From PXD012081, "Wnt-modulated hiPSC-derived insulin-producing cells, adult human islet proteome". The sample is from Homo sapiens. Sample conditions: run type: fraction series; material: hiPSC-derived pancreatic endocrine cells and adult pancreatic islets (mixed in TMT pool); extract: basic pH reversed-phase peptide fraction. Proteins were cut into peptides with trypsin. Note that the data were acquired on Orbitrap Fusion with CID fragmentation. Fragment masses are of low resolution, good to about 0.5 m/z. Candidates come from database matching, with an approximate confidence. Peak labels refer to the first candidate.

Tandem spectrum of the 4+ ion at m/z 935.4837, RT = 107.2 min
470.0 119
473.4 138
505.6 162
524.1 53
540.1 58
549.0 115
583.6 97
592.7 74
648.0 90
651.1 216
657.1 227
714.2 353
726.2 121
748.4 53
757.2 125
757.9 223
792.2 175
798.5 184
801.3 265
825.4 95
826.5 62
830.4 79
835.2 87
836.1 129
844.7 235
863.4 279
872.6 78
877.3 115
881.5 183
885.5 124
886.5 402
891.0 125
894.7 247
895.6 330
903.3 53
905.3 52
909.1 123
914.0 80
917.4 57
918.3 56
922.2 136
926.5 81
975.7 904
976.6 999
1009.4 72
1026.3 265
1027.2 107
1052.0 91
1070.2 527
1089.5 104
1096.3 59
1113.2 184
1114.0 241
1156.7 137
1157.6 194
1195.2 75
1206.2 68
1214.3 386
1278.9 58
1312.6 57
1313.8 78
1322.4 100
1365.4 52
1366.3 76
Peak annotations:
470.0	b7²⁺
473.4	y2
505.6	b8²⁺
524.1	y5²⁺
549.0	b9²⁺
592.7	b10²⁺
657.1	b11²⁺
714.2	b12²⁺
798.5	y9²⁺
801.3	b14²⁺
825.4	b6
826.5	b6 isotope
830.4	y3
844.7	b15²⁺
1070.2	y14²⁺
1214.3	y17²⁺
1278.9	y18²⁺
1322.4	y19²⁺
Ranking:
#1 [TMT6plex]-RLAALALASSENSSSTPEEC[Carbamidomethyl]EEMSEK[TMT6plex]PK[TMT6plex] 99%
Modified residues: a TMT 6/10/11-plex tag on the N-terminus, carbamidomethylation on C20, a TMT 6/10/11-plex tag on K26 and a TMT 6/10/11-plex tag on K28
Formula: C148[13C]12H267N38[15N]3O56S2
Calculated mass: 3737.9060 Da
Mass error: -0.1 ppm
Explained intensity: 30%
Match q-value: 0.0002
From protein: Nucleolar protein 56 (NOP56, O00567)
Position in protein: 453-480
Taxon: Homo sapiens
Precursor neutral mass: 3737.906 Da
Stretches of unproven order: R1-A6, T16-E19, C20-M23, S24-E25, P27-K28